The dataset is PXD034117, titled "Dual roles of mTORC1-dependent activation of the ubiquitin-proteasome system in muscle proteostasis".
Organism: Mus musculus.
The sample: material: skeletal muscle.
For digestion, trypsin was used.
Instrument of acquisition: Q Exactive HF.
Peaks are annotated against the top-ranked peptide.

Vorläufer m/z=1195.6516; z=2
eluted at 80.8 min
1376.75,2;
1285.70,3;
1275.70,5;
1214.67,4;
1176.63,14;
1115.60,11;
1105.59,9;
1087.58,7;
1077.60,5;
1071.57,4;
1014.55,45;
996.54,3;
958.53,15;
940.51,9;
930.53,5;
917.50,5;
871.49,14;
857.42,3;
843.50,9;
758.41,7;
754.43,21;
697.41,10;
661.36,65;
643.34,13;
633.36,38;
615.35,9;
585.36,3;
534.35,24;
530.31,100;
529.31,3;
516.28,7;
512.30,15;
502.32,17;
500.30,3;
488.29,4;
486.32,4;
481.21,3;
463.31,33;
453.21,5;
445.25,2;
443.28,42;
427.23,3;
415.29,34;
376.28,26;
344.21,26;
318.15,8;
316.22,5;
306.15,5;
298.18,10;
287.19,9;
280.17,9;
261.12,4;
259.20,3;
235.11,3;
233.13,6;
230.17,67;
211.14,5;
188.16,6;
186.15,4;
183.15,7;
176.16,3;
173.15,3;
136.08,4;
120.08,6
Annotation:
376.28	y1 +K[TMT6plex]
463.31	y2 +S
534.35	y3 +A
697.41	y4 +Y
754.43	y5 +G
917.50	y6 +Y
1014.55	y7 +P
1115.60	y8 +T
1214.67	y9 +V
1285.70	y10 +A
287.19	b1 +[TMT6plex]-G
344.21	b2 +G
443.28	b3 +V
530.31	b4 +S
661.36	b5 +M
758.41	b6 +P
871.49	b7 +L
958.53	b8 +S
1105.59	b9 +F
1176.63	b10 +A
1275.70	b11 +V
1376.75	b12 +T
996.54	y7-H2O
512.30	b4-H2O
940.51	b8-H2O
1087.58	b9-H2O
259.20	a1
316.22	a2
415.29	a3
502.32	a4
633.36	a5
843.50	a7
930.53	a8
1077.60	a9
183.15	int(PL-CO)
211.14	int(PL)
233.13	int(PY-CO)
235.11	int(SF)
261.12	int(PY)
280.17	int(PLS-H2O)
298.18	int(PLS)
306.15	int(SFA)
318.15	int(PYG)
445.25	int(PLSF)
481.21	int(PYGY)
516.28	int(PLSFA)
615.35	int(PLSFAV)
120.08	imm(F)
136.08	imm(Y)
230.17	whole tag
Candidate: [TMT6plex]-GGVSMPLSFAVTPYGYASK[TMT6plex] (0.99)
Modified residues: a TMT 6/10/11-plex tag on the N-terminus and a TMT 6/10/11-plex tag on K19
Calculated monoisotopic mass: 2389.2757 Da
Precursor error: +5.4 ppm
Bonds covered: 18 of 18
Taxon: Mus musculus
Precursor neutral mass: 2389.289 Da